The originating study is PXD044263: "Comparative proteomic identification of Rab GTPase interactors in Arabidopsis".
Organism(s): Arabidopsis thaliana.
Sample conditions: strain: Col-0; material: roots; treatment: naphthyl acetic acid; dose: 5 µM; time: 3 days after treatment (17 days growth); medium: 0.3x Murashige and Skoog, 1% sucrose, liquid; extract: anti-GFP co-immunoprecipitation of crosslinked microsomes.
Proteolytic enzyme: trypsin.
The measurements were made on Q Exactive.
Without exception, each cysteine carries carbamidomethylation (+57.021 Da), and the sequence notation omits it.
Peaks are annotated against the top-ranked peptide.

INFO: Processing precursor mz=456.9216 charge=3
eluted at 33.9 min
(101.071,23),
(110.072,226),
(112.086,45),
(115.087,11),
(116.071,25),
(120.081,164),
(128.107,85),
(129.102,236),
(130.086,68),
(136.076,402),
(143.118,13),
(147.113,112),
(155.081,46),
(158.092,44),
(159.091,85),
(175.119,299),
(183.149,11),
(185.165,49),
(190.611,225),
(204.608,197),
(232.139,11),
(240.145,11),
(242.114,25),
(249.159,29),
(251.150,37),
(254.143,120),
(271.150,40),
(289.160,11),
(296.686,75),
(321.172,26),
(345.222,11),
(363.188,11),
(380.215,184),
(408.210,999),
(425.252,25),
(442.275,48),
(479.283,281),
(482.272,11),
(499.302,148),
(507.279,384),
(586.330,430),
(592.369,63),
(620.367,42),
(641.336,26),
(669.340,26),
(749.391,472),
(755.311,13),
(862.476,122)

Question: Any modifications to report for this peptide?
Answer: No, there is none to report.

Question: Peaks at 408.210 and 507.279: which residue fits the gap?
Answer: Observed difference: 99.069. Matching residue: valine (V). Residue mass: 99.068.

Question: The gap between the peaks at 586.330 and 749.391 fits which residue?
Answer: Difference 163.061, in line with tyrosine (Y) (residue mass 163.063).

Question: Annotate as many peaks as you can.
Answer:
110.072: H immonium
112.086: R-NH3 immonium
136.076: Y immonium
155.081: internal-GP
158.092: y1-NH3
175.119: y1
204.608: b4^2+
232.139: y2
242.114: internal-SGP
254.143: b5^2+
271.150: b3
345.222: y3
380.215: a4
408.210: b4
425.252: y4-NH3
442.275: y4
479.283: a5
482.272: y5-NH3
499.302: y5
507.279: b5
586.330: y6
592.369: a6
620.367: b6
749.391: y7
862.476: y8

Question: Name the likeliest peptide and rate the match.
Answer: RGGHVIYSGPLGR (very strong)

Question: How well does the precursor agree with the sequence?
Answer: The calculated m/z comes out at 456.9213, for an error of +0.6 ppm.

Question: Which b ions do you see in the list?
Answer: b3, b4, b5 and b6.

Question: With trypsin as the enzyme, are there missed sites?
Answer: The peptide has 1, after R1.

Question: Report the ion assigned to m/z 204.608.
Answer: That's b4^2+ at m/z 204.608, in other words the first 4 residues (RGGH), charge 2+.